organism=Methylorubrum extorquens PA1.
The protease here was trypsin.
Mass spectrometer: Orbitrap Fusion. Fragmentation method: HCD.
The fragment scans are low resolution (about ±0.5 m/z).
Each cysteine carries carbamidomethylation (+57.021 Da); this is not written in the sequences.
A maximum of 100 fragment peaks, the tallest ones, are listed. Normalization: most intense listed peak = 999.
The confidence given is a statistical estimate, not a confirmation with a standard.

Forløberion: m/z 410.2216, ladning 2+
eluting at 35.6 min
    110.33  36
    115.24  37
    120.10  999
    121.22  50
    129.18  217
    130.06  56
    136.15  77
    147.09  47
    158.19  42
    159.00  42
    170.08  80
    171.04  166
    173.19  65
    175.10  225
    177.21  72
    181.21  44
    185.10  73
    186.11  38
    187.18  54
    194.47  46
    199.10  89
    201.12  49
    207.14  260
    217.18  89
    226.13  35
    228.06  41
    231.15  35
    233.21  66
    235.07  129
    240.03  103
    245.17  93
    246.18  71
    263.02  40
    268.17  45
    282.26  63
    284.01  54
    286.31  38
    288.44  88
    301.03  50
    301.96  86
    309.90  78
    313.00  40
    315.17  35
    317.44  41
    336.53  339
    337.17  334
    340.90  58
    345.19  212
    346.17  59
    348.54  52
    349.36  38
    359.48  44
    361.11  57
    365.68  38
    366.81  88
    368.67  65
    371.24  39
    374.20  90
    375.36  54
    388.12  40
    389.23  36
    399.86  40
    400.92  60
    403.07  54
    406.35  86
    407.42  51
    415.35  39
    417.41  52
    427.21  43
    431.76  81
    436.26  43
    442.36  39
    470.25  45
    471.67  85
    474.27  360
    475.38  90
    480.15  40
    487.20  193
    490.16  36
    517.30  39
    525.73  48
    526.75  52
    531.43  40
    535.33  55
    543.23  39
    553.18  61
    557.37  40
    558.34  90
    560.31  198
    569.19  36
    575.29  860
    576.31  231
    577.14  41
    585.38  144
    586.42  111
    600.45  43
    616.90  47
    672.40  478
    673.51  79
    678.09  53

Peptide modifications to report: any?
Modifications to report: none.

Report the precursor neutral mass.
The calculation (m/z − 1.00728) × 2 returns 818.429 Da.

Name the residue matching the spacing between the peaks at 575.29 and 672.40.
The separation is 97.11, consistent with proline (P) at residue mass 97.05.

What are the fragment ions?
175.10	y1 +R
345.19	y3 +GL
474.27	y4 +E
575.29	y5 +T
672.40	y6 +P
336.53	y6^2+
245.17	b2 +FP
217.18	a2
475.38	y4 iso1
576.31	y5 iso1
673.51	y6 iso1

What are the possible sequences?
FPTEGLR (0.99)

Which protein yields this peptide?
Beta-ketoacyl-ACP synthase (KEC54_26085, A0AAX3WGY1), residues 53 to 59 (not unique: other genes encoding it, 1).

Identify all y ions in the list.
y1, y3, y4, y5 and y6.

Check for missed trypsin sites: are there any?
None.

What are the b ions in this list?
b2.